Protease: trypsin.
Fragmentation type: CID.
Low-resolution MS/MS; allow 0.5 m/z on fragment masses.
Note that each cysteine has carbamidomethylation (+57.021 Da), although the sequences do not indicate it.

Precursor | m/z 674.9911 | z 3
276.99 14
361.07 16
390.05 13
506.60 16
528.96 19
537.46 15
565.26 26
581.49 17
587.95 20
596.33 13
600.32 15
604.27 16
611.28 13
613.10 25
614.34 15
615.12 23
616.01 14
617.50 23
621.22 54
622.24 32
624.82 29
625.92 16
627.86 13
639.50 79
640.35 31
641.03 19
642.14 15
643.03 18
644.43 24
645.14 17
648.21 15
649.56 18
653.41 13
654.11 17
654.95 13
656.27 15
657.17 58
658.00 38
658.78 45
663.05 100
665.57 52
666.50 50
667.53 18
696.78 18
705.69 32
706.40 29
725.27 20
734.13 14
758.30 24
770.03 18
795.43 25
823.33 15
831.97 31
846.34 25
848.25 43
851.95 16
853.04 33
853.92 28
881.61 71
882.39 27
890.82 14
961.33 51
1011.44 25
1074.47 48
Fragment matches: 361.07 y_3, 565.26 y_5, 725.27 y_6, 657.17 y_12(2+), 705.69 y_13(2+), 770.03 y_14(2+), 613.10 b_7, 1011.44 b_11, 758.30 b_16(2+), 831.97 b_17(2+), 881.61 b_18(2+), 506.60 y_9(2+) or b_11(2+)
Match: SGVGPSQPTTVGTECGFVSR, high
Formula: C84H135N25O31S
Mass error: +1.9 ppm
Bond coverage: 9 of 19
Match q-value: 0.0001
Order not fixed by the main ion series: S1-S6, T9-V11, G12-E14, S19-R20